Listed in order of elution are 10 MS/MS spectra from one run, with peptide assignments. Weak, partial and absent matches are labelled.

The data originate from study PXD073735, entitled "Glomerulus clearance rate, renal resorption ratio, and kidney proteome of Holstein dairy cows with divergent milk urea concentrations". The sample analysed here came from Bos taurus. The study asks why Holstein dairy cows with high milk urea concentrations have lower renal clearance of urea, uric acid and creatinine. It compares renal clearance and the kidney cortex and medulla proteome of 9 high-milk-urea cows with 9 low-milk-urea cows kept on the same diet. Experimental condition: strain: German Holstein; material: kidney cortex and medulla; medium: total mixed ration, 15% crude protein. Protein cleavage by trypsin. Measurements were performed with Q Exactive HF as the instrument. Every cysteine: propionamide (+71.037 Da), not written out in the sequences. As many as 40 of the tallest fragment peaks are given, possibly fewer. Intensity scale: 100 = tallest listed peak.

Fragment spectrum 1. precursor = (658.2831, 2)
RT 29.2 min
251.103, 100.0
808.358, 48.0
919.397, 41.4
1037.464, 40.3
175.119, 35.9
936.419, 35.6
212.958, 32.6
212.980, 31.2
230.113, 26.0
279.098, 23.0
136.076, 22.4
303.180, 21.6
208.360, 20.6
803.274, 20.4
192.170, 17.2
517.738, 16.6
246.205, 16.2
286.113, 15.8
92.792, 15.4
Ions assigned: y1 +R 175.119 | y2 +Q 303.180 | y6 808.358 | y7 +Q 936.419 | y8 +T 1037.464 | b2 +DY 279.098 | y7-17 919.397 | a2 251.103 | internal TQ 230.113 | Y immonium 136.076
Best hit: DYTQM[Dioxidation]NDLQR, probability 80%

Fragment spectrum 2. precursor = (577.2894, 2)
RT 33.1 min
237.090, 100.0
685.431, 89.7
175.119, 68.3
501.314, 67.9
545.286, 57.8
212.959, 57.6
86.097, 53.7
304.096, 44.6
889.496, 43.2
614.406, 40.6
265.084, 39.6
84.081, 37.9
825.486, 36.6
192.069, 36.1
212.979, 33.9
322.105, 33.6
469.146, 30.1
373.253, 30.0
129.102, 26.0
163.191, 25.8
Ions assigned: y1 +R 175.119 | y3 +VV 373.253 | y4 +Q 501.314 | y5 +L 614.406 | y6 +A 685.431 | y8 +GM[Oxidation] 889.496 | b2 +M[Dioxidation]T 265.084 | b3 +G 322.105 | b4 +M[Oxidation] 469.146 | b3-18 304.096 | a2 237.090 | p-64^2 545.286 | L/I immonium 86.097
Best hit: M[Dioxidation]TGM[Oxidation]ALQVVR, probability 90%

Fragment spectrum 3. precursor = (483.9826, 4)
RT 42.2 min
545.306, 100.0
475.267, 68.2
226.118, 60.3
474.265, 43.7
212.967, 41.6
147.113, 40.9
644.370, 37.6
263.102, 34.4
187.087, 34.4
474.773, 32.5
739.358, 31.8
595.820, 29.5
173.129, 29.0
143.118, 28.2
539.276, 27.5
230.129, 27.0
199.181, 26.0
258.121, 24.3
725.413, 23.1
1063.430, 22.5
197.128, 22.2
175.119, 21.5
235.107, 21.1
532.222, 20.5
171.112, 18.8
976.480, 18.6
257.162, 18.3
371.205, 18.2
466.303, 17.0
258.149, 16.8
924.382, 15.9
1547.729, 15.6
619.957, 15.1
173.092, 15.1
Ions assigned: y1 +K 147.113 | y4 +AQQ 474.265 | y5 +A 545.306 | y6 +V 644.370 | b2 +FD 263.102 | b9 1063.430 | b9^2 532.222 | y2-18 257.162 | a2 235.107
Best hit: FDAM[Oxidation]SMHVQPQVAAQQK with an M+1 precursor, probability 45% or FDAMSM[Oxidation]HVQPQVAAQQK with an M+1 precursor, probability 40%
Same sequence; the site is what is uncertain.

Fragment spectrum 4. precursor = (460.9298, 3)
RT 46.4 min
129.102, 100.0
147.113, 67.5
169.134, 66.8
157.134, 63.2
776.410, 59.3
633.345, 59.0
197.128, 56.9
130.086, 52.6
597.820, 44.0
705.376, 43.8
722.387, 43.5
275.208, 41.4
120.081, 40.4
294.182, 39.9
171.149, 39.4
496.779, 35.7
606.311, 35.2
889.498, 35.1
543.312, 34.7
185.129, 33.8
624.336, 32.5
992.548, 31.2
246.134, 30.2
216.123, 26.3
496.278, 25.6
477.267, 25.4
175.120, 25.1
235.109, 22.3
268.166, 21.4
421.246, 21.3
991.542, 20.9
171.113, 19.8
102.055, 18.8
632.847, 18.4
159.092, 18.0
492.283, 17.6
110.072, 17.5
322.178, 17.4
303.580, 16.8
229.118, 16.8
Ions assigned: y1 +K 147.113 | y2 +K 275.208 | y4 +SD 477.267 | y5 +E 606.311 | y6 +V 705.376 | y7 +A 776.410 | y8 +I 889.498 | y10^2 +PV 543.312 | b5 492.283 | b10 991.542 | y1-18 129.102 | y1-17 130.086 | a3 268.166 | internal Q[Ammonia-loss]IP 322.178 | internal Q[Ammonia-loss]IPV 421.246 | E immonium 102.055
Best hit: AQ[Ammonia-loss]IPVIAVESDKK, probability 70%

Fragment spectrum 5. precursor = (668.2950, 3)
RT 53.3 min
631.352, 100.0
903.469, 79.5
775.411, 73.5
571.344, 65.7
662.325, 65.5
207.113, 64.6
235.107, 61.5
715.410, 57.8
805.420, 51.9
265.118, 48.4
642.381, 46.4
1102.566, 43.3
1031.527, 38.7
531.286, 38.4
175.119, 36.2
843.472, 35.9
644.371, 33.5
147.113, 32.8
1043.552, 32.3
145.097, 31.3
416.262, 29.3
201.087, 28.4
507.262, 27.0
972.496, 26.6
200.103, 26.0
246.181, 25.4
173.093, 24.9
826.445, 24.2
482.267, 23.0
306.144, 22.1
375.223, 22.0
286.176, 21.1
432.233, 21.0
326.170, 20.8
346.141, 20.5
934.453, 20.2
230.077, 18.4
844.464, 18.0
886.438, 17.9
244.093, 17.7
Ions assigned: y1 +K 147.113 | y2 +V 246.181 | y3 +E 375.223 | y5 +PV 571.344 | y5^2 286.176 | y6 +A 642.381 | y8 +EM[Dioxidation] 934.453 | b2 +TA 173.093 | a2 145.097 | internal DAG 244.093 | internal PVE 326.170
Best hit: TANDAGYFDNEM[Dioxidation]APVEVK, probability 40%

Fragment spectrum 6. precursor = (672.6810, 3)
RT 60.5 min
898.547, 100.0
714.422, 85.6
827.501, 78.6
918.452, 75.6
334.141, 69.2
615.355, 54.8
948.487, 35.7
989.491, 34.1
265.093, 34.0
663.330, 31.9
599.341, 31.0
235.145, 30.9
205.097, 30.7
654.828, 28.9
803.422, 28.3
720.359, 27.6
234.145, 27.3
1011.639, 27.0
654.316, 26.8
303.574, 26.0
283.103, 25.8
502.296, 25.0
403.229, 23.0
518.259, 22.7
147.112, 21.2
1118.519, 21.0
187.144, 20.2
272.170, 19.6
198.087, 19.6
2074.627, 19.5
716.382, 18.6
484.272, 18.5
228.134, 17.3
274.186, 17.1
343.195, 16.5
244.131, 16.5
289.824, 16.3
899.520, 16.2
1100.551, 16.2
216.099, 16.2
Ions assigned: y2 +VR 274.186 | y3 +E 403.229 | y4 +V 502.296 | y6 +DV 716.382 | y7 +S 803.422 | y8 +N[Deamidated] 918.452 | y9 +A 989.491 | y10 +E 1118.519 | b3 +GTG 216.099 | b3-18 198.087 | internal GLTA 343.195
Best hit: GTGLTAVAVQEAN[Deamidated]SDVVEVR, probability 90%

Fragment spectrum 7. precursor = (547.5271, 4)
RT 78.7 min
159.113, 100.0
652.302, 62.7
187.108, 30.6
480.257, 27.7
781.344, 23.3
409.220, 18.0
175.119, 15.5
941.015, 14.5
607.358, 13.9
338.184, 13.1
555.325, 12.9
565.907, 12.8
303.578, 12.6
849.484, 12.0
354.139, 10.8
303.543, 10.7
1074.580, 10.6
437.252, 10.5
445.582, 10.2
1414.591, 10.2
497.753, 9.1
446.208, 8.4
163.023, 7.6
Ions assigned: y1 +R 175.119 | y2 +Y 338.184 | y3 +A 409.220 | y4 +A 480.257 | y6 +GD 652.302 | y7 +E 781.344 | b2 +SV 187.108 | y8-18^2 446.208 | a2 159.113 | internal ISHV 437.252
Best hit: SVGLISHVLEQNQEGDAAYR with an M+1 precursor, probability 90%

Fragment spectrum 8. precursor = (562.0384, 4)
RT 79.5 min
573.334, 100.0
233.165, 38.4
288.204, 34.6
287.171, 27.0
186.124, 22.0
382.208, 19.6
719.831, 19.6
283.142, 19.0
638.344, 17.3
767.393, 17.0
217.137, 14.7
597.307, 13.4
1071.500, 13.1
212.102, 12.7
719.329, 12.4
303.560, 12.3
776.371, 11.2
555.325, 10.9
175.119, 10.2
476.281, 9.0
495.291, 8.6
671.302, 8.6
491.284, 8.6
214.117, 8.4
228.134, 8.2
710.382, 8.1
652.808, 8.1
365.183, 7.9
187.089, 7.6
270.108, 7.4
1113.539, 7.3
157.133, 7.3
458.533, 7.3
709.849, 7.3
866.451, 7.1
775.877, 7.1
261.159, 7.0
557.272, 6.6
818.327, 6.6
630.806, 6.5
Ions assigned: y1 +R 175.119 | y4 +TTV 476.281 | y5 +P 573.334 | y5^2 287.171 | b2 +NP 212.102 | b3 +A 283.142 | b4 +V 382.208 | b5 +I 495.291 | b10 1071.500 | y5-18 555.325 | b4-17 365.183 | internal NL 228.134 | internal IF-28 233.165 | internal IF 261.159
Best hit: NPAVIFEDANLAECIPTTVR with an M+1 precursor, probability 90%

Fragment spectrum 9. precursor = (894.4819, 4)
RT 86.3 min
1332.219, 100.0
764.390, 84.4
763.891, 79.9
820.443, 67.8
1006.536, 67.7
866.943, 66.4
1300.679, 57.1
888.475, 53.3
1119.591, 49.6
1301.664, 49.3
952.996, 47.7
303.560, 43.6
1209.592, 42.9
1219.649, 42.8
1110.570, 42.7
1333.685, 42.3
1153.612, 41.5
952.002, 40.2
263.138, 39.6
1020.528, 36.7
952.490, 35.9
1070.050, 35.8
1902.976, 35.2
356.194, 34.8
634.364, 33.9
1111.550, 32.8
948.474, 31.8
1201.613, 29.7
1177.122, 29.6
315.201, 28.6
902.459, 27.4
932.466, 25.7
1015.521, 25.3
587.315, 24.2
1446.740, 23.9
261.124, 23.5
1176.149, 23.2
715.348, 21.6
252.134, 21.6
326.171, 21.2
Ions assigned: y3 +PAK 315.201 | y5 +YR 634.364 | y6 +W 820.443 | y8 +SV 1006.536 | y9 +F 1153.612 | y10 +F 1300.679 | y16 1902.976 | y16^2 952.002 | y17^2 +H 1020.528 | y18^2 +V 1070.050 | y19^2 +V 1119.591 | y20^2 +I 1176.149 | y21^2 +S 1219.649 | y23^2 +PQ 1332.219 | y23^3 888.475 | y19-18^2 1110.570 | internal IQN 356.194
Best hit: TIIQNLNNPQSIVVHPTAGYIFFSVWYRPAK with an M+1 precursor, probability 75% or TIIQNLN[Deamidated]NPQSIVVHPTAGYIFFSVWYRPAK, probability 5% or TIIQNLNN[Deamidated]PQSIVVHPTAGYIFFSVWYRPAK, probability 5%
Deamidation and a 13C precursor both add about 1 Da.

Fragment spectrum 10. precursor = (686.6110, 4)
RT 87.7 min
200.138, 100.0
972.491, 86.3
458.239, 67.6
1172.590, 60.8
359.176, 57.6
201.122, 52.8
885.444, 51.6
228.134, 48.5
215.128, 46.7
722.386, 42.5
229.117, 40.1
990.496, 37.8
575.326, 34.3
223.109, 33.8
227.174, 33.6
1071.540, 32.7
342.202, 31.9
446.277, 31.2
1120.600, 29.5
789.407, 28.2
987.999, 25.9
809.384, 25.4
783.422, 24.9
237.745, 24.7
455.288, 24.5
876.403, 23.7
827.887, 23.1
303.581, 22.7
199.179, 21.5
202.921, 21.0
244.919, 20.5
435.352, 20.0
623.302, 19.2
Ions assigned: y3 +WLK 446.277 | y4 +E 575.326 | y5 +F 722.386 | y6 +Y 885.444 | y7 +S 972.491 | y8 +V 1071.540 | y9 +T 1172.590 | b2 +NI 228.134 | b3 +M 359.176 | b4 +V 458.239 | b7 +IPD 783.422 | y3-17^2 215.128 | a2 200.138 | internal VT 201.122 | internal DL 229.117
Best hit: NIMVIPDLYLNAGGVTVSYFEWLK with an M+1 precursor, probability 90%